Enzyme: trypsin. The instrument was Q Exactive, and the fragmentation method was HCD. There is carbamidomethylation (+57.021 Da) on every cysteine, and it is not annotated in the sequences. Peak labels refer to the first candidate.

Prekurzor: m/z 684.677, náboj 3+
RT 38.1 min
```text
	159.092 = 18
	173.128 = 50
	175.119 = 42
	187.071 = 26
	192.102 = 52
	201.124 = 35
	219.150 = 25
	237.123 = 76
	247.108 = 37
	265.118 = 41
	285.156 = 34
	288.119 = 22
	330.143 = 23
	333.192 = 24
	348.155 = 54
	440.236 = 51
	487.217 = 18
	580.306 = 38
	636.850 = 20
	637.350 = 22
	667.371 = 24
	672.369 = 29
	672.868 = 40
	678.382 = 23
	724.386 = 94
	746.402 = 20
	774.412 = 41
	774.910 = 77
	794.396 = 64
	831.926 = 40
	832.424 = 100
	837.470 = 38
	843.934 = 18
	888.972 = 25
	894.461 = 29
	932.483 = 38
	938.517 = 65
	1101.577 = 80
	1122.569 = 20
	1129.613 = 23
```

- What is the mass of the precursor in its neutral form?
  Using (m/z − 1.00728) × 3, the mass is 2051.009 Da.

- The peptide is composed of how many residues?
  Its length is 19 residues.

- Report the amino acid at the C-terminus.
  The residue is arginine (R).

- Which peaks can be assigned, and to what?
  175.119,y_1
440.236,y_4
667.371,y_6
724.386,y_7
837.470,y_8
938.517,y_9
1101.577,y_10
794.396,y_15++
843.934,y_16++
894.461,y_17++
265.118,b_2
247.108,b_2-H2O
348.155,b_3-H2O
237.123,a_2
173.128,internal TV-CO
187.071,internal GE
201.124,internal TV
285.156,internal LGN

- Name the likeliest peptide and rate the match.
  YTTVGESNVYTLGNIGAHR
Estimated confidence: near certain
Lower-ranked matches: -

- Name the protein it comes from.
  Winged helix-turn-helix domain-containing protein (PSYICH_LOCUS12359, A0A9P0GDE2), residues 288 to 306.

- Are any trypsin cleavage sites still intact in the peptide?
  Zero missed sites.

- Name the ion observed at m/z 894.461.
  The signal at m/z 894.461 is annotated y_17++: the last 17 residues (TVGESNVYTLGNIGAHR), charge 2+.